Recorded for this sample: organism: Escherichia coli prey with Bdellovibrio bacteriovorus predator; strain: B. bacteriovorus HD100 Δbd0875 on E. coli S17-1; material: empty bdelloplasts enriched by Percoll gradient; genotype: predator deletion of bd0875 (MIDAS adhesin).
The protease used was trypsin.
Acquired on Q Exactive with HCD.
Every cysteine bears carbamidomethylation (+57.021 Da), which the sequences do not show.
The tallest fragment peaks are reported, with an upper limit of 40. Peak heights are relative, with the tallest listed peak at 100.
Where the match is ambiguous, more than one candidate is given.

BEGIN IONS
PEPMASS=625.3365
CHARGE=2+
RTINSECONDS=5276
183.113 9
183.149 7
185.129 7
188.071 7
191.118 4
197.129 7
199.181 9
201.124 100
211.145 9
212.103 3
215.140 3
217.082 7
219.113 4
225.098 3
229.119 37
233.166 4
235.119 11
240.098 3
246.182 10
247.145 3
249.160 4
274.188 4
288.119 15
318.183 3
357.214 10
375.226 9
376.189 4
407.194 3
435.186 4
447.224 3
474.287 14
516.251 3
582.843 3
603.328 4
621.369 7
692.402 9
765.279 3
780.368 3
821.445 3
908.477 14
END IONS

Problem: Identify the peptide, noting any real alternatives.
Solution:
- DLLSEAFVEVK | 99%

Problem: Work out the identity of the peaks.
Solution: 201.124 = a2, 229.119 = b2, 288.119 = int. SEA, 908.477 = y8, 246.182 = y2, 357.214 = y3-H2O, 375.226 = y3, 692.402 = y6, 217.082 = int. SE, 621.369 = y5, 376.189 = int. FVE, 191.118 = int. AF-CO, 435.186 = int. SEAF, 219.113 = int. AF, 447.224 = int. EAFV, 318.183 = int. AFV, 247.145 = int. FV, 821.445 = y7

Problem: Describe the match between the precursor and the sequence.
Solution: The calculated m/z comes out at 625.3374, for an error of -1.4 ppm.

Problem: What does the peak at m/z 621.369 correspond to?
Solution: m/z 621.369 is identified as y5, representing the last 5 residues (FVEVK), charge 1+.